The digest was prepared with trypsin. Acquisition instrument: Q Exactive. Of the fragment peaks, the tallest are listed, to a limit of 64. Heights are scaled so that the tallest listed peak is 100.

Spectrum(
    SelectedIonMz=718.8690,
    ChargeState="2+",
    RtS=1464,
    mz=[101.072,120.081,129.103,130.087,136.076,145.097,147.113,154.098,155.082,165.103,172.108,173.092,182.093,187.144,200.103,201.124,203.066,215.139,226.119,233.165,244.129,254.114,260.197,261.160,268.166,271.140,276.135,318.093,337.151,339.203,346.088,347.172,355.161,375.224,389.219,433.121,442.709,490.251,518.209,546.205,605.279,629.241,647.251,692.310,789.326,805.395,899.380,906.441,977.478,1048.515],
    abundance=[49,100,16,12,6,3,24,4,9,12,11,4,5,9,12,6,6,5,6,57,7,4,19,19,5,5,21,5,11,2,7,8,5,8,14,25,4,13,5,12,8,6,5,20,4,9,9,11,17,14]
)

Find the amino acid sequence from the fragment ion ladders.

With m/z 718.8690 and charge 2+, the precursor has a neutral mass of 1435.723 Da.

y series read C-terminus first; origin at water plus a proton (19.018):
y1 147.113: +128.095 = K
y2 260.197: +113.084 = L/I
y3 375.224: +115.027 = D
y4 490.251: +115.027 = D
y5 605.279: +115.028 = D
y6 692.310: +87.031 = S
y7 805.395: +113.085 = L/I
y8 906.441: +101.046 = T
y9 977.478: +71.037 = A
y10 1048.515: +71.037 = A
Delta mass, final y ion to intact peptide (MH+): 388.22 = residues left unassigned

We read the b series from the N-terminus, starting from a proton (1.007):
b2 261.160: +260.153 = possibly F + L/I
b3 389.219: +128.059 = Q

Putting the steps together: {260.153}QAATLSDDDLK. This is not a full sequence. Leu and Ile weigh the same, so both are written L.

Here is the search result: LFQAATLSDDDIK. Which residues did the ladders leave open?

- LF: calculated 260.152, observed 260.153
Whole peptide: calculated 1435.719 Da, measured 1435.723.

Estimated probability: 99%
Annotated peaks: 120.081 (imm. F), 233.165 (a2), 101.072 (imm. Q), 433.121 (SDDD internal), 147.113 (y1), 276.135 (FQ internal), 692.310 (y6), 261.160 (b2), 260.197 (y2), 977.478 (y9), 129.103 (y1-H2O), 1048.515 (y10), 389.219 (b3), 490.251 (y4), 200.103 (QA internal), 130.087 (y1-NH3), 172.108 (QA-CO internal), 906.441 (y8), 805.395 (y7), 187.144 (TL-CO internal), 155.082 (AT-H2O internal), 375.224 (y3), 347.172 (FQA internal), 605.279 (y5), 244.129 (AAT internal), 346.088 (DDD internal), 226.119 (AAT-H2O internal), 203.066 (SD internal), 201.124 (LS internal), 318.093 (SDD internal), 215.139 (TL internal), 271.140 (QAA internal), 173.092 (AT internal), 145.097 (AT-CO internal)